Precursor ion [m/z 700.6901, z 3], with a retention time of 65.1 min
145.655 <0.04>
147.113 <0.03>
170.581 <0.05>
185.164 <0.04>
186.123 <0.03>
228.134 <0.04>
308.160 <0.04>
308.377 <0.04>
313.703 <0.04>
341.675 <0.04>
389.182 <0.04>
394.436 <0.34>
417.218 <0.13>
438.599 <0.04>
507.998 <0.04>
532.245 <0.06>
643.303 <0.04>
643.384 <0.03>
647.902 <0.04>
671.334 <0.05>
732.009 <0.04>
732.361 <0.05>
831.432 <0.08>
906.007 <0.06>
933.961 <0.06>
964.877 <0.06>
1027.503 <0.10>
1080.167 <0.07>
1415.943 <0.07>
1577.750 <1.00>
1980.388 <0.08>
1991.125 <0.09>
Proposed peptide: [+57.0215]-KLEQDINELEVSLDGANR
Estimated confidence: very low
Precursor neutral mass: 2099.048 Da
Annotation: 186.123 (b1), 417.218 (y4), 532.245 (y5), 671.334 (b5), 732.361 (y7), 831.432 (y8), 1027.503 (b8)

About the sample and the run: Organism of origin: Schistosoma mansoni. Protease for the digest: trypsin. The mass spectrometer was Q Exactive HF.